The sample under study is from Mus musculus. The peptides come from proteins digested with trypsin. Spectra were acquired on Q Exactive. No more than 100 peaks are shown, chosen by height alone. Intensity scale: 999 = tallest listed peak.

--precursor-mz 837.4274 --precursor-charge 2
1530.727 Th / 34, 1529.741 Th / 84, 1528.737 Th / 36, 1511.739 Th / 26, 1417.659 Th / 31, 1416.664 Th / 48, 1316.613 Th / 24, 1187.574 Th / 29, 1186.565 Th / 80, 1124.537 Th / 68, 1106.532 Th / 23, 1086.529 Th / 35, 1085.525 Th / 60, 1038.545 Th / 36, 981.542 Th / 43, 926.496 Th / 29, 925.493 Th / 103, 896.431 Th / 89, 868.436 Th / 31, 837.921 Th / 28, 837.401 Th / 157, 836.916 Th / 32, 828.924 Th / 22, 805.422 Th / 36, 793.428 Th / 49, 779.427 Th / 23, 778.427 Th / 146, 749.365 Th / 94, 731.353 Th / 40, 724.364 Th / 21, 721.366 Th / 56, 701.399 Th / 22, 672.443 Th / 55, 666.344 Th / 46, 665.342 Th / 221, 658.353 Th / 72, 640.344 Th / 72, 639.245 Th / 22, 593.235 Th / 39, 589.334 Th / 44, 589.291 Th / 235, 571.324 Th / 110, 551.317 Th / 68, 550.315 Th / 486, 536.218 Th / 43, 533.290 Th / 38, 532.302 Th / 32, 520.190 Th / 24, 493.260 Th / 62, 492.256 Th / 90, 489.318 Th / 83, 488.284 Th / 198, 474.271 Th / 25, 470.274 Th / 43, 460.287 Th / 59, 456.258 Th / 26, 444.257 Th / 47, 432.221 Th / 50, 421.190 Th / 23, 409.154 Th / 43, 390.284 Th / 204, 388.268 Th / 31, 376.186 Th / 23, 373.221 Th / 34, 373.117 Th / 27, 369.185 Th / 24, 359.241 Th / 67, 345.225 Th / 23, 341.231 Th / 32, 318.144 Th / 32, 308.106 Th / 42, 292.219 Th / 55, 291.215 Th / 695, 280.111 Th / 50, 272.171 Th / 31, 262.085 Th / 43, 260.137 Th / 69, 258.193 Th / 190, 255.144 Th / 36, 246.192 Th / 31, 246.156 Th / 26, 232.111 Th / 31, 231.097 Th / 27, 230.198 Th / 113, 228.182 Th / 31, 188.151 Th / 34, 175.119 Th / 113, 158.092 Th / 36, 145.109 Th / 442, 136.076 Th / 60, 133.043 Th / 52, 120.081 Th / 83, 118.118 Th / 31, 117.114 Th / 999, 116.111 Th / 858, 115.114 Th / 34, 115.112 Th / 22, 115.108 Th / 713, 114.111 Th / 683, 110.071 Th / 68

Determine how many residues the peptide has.
A total of 11 residues.

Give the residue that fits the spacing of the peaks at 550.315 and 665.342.
The gap equals 115.027 and corresponds to aspartate (D), which has a residue mass of 115.027.

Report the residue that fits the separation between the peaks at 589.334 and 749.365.
The match is cysteine (C) with carbamidomethylation: gap 160.031, residue mass 160.031.

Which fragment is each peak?
291.215 y1, 390.284 y2, 550.315 y3, 665.342 y4, 778.427 y5, 925.493 y6, 1085.525 y7, 1186.565 y8, 1416.664 y10, 258.193 b1, 359.241 b2, 488.284 b3, 589.334 b4, 749.365 b5, 896.431 b6, 1124.537 b8, 532.302 y3-18, 533.290 y3-17, 341.231 b2-18, 470.274 b3-18, 571.324 b4-18, 731.353 b5-18, 1106.532 b8-18, 230.198 a1, 460.287 a3, 721.366 a5, 868.436 a6, 231.097 int(TE), 262.085 int(TC[+57.0215]), 280.111 int(C[+57.0215]F-28), 308.106 int(C[+57.0215]F), 376.186 int(FLD), 409.154 int(TC[+57.0215]F), 421.190 int(C[+57.0215]FL), 536.218 int(C[+57.0215]FLD), 120.081 immonium F, 133.043 immonium C(cam), 145.109 tag ion, 114.111 reporter ion, 115.108 reporter ion, 115.112 reporter ion, 115.114 reporter ion, 116.111 reporter ion, 117.114 reporter ion, 118.118 reporter ion 13C, 292.219 y1 13C, 551.317 y3 13C, 666.344 y4 13C, 779.427 y5 13C, 926.496 y6 13C, 1086.529 y7 13C, 1187.574 y8 13C, 1417.659 y10 13C

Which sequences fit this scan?
[+144.1021]-LTETC[+57.0215]FLDC[+57.0215]VK[+144.1021]
Chance of being right: 99%

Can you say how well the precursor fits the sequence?
The error is -0.3 ppm, given a calculated m/z of 837.4277.

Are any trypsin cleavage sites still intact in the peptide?
Missed sites: 0.

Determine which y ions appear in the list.
y1, y2, y3, y4, y5, y6, y7, y8 and y10.

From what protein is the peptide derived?
Mitochondrial import inner membrane translocase subunit Tim9 (Timm9, Q9WV98), residues 24 to 34.